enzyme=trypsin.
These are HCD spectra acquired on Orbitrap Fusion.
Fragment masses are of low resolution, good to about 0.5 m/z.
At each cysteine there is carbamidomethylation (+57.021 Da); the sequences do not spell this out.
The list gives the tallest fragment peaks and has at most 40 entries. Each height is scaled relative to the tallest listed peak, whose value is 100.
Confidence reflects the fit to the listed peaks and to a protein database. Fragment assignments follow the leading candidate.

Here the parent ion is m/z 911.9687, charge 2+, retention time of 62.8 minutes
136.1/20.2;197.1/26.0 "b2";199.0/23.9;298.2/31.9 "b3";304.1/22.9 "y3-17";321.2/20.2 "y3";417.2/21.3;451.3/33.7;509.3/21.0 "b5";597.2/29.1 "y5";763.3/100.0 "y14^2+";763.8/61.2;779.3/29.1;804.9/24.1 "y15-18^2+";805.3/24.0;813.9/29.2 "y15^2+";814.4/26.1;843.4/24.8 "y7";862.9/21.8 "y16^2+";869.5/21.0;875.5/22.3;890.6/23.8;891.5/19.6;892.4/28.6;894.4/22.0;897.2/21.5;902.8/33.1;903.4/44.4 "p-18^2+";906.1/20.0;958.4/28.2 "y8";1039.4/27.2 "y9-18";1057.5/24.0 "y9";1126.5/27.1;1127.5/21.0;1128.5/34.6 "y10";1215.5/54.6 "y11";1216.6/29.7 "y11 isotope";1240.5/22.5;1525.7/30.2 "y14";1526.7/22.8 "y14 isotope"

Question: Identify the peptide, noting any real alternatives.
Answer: VPTPNVSAVDFVFESSK [0.99]

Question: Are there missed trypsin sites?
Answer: None present.

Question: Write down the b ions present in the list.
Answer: b2, b3 and b5.

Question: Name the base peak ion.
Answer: m/z 763.3 = y14^2+; the last 14 residues (PNVSAVDFVFESSK), charge 2+.

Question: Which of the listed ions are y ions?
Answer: y3, y5, y7, y8, y9, y10, y11, y14, y15 and y16.